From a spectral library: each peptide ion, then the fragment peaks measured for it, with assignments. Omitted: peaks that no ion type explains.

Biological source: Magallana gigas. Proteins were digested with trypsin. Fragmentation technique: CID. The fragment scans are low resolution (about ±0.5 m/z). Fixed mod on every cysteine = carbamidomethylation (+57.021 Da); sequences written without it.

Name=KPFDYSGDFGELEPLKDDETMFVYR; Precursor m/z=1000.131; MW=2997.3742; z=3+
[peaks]
355.28 [1376] <b3-H2O>; 652.39 [2727] <y10 2+>; 757.52 [10000] <y12 2+>; 812.86 [2007] <y13-H2O 2+>; 816.40 [1661] <y6>;
869.55 [1292] <y14-H2O 2+>; 878.23 [3147] <y14 2+>; 910.37 [2769] <b8>; 945.47 [2678] <y7>; 946.45 [1320] <y7 isotope>;
957.45 [3733] <y24 3+>; 970.04 [3147] <b17 2+>; 1027.73 [1331] <b18 2+>; 1045.16 [6685] <y17 2+>; 1060.43 [3206] <y8>;
1061.39 [1339] <y8 isotope>; 1131.18 [3010] <y19 2+>; 1174.72 [5674] <y20 2+>; 1175.47 [5933] <y9>; 1176.38 [3098] <y9 isotope>;
1243.52 [1919] <b11>; 1244.48 [1841] <b11 isotope>; 1256.25 [8213] <y21 2+>; 1303.63 [1998] <y10>; 1304.59 [1597] <y10 isotope>;
1313.76 [9458] <y22 2+>; 1387.54 [3215] <y23 2+>; 1467.61 [1179] <b13-H2O>; 1468.56 [1825] <b13-NH3>; 1485.59 [3909] <b13>;
1486.56 [2947] <b13 isotope>; 1513.66 [4810] <y12>; 1514.77 [3318] <y12 isotope>
Reliability: 0.99

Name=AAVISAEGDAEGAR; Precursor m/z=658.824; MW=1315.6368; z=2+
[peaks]
242.14 [1219] <b3>; 303.29 [1477] <y3>; 355.30 [1552] <b4>; 432.34 [1442] <y4>; 442.30 [1000] <b5>;
495.28 [1348] <b6-H2O>; 503.29 [982] <y5>; 513.40 [2249] <b6>; 587.85 [2452] <y12 2+>; 614.42 [1511] <a7 or y13-H2O 2+>;
618.43 [1683] <y6>; 623.55 [3330] <y13 2+>; 649.70 [10000] <precursor-H2O 2+>; 675.36 [6416] <y7>; 676.35 [1377] <y7 isotope>;
804.35 [4773] <y8>; 814.44 [1000] <b9>; 875.39 [3230] <y9>; 876.40 [1082] <y9 isotope>; 885.57 [1080] <b10>;
962.42 [6631] <y10>; 963.46 [3950] <y10 isotope>; 1014.50 [1578] <b11>; 1075.50 [1710] <y11>
Reliability: 0.99

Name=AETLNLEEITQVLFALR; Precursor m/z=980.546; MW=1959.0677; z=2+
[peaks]
359.31 [2922] <y3>; 506.28 [10000] <y4>; 507.33 [1342] <y4 isotope>; 619.40 [6206] <y5>; 620.44 [1993] <y5 isotope>;
624.41 [1239] <b6-H2O>; 718.50 [4502] <y6>; 719.55 [1322] <y6 isotope>; 754.42 [837] <b7-NH3>; 846.53 [3689] <y7>;
847.49 [1190] <y7 isotope>; 883.44 [1276] <b8-NH3>; 900.39 [2019] <b8>; 947.57 [7393] <y8>; 948.57 [3645] <y8 isotope>;
996.47 [850] <b9-NH3>; 1013.42 [2137] <b9>; 1014.48 [1025] <b9 isotope>; 1060.54 [3511] <y9>; 1061.59 [2228] <y9 isotope>;
1096.51 [1495] <b10-H2O>; 1114.52 [1049] <b10>; 1189.59 [4875] <y10>; 1190.69 [2505] <y10 isotope>; 1224.67 [839] <b11-H2O>;
1225.67 [906] <b11-NH3>; 1318.67 [5171] <y11>; 1319.71 [3657] <y11 isotope>; 1323.67 [1061] <b12-H2O>; 1324.59 [1552] <b12-NH3>;
1341.70 [4089] <b12>; 1342.66 [2333] <b12 isotope>; 1431.87 [1346] <y12>; 1436.81 [977] <b13-H2O>; 1437.77 [1327] <b13-NH3>;
1454.77 [4912] <b13>; 1455.75 [2935] <b13 isotope>; 1545.86 [834] <y13>; 1584.83 [1296] <b14-NH3>; 1601.81 [2424] <b14>;
1602.80 [1628] <b14 isotope>; 1672.86 [1448] <b15>; 1674.00 [1606] <b15 isotope>; 1785.95 [2935] <b16>; 1786.99 [2561] <b16 isotope>
Reliability: 0.90

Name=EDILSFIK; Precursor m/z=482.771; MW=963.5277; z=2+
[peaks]
147.11 [392] <y1>; 245.15 [215] <b2>; 260.26 [609] <y2>; 340.19 [1124] <b3-H2O>; 358.27 [288] <b3>;
360.79 [352] <y6 2+>; 407.31 [2942] <y3>; 408.38 [307] <y3 isotope>; 453.28 [4419] <b4-H2O>; 454.29 [919] <b4-H2O isotope>;
473.69 [4351] <precursor-H2O 2+>; 476.29 [274] <y4-H2O>; 494.32 [10000] <y4>; 495.30 [1057] <y4 isotope>; 607.41 [2800] <y5>;
608.45 [428] <y5 isotope>; 687.34 [387] <b6-H2O>; 705.50 [213] <b6>; 720.60 [567] <y6>; 800.43 [2201] <b7-H2O>;
801.40 [344] <b7-H2O isotope>
Reliability: 0.99

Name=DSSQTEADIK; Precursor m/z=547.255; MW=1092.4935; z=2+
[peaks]
203.08 [460] <b2>; 260.26 [703] <y2>; 375.22 [588] <y3>; 400.25 [389] <b4-H2O>; 418.25 [422] <b4>;
437.33 [3413] <y8-H2O 2+>; 446.31 [2419] <y4>; 501.31 [527] <b5-H2O>; 538.43 [10000] <precursor-H2O 2+>; 575.33 [923] <y5>;
630.31 [433] <b6-H2O>; 648.30 [385] <b6>; 676.27 [2174] <y6>; 677.39 [364] <y6 isotope>; 719.38 [1058] <b7>;
804.40 [740] <y7>; 816.31 [341] <b8-H2O>; 834.33 [709] <b8>; 891.41 [2314] <y8>; 892.38 [491] <y8 isotope>;
947.36 [610] <b9>
Reliability: 0.99